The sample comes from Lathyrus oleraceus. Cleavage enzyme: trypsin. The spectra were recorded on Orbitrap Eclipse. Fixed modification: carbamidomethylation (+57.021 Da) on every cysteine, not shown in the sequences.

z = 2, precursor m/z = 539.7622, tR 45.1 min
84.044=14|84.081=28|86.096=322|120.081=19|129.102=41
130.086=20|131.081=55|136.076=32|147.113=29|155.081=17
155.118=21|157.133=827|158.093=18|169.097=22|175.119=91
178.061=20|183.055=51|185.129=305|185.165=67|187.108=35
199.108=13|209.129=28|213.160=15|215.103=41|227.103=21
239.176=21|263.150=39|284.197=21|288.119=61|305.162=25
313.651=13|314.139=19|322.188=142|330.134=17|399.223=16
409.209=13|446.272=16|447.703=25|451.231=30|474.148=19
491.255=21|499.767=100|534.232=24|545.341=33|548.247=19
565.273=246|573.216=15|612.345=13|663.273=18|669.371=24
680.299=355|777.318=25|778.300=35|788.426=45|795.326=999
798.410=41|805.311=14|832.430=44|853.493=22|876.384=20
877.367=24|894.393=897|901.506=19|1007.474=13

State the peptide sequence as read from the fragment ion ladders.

The precursor, m/z 539.7622 with charge state 2+, has neutral mass 1077.510 Da.

y series from the C-terminal end, starting value H2O + H+ (19.018):
y1 175.119: +156.101 = R
y2 322.188: +147.069 = F
y3 451.231: +129.043 = E
y4 565.273: +114.042 = N
y5 680.299: +115.026 = D
y6 795.326: +115.027 = D
y7 894.393: +99.067 = V
y8 1007.474: +113.081 = L/I
The whole peptide (MH+) lies 71.04 above the last y ion, matching A

The b-ion series, read from the N-terminus, with a start of 1.007 (one proton):
b2 185.129: +184.122 = possibly A + L/I (order not shown)
b3 284.197: +99.068 = V
b4 399.223: +115.026 = D

The matched peptide reads ALVDDNEFR and has a calculated mass of 1077.509 Da. Telling L from I takes more than these masses.

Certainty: 99%
Annotation: 84.044 (imm. E-H2O), 86.096 (imm. L/I), 120.081 (imm. F), 157.133 (a2), 158.093 (y1-NH3), 175.119 (y1), 185.129 (b2), 185.165 (int. LV-CO), 187.108 (int. VD-CO), 213.160 (int. LV), 215.103 (int. VD), 284.197 (b3), 305.162 (y2-NH3), 322.188 (y2), 399.223 (b4), 447.703 (y7^2), 451.231 (y3), 474.148 (int. DDNE), 548.247 (y4-NH3), 565.273 (y4), 663.273 (y5-NH3), 680.299 (y5), 777.318 (y6-H2O), 778.300 (y6-NH3), 795.326 (y6), 876.384 (y7-H2O), 877.367 (y7-NH3), 894.393 (y7), 1007.474 (y8)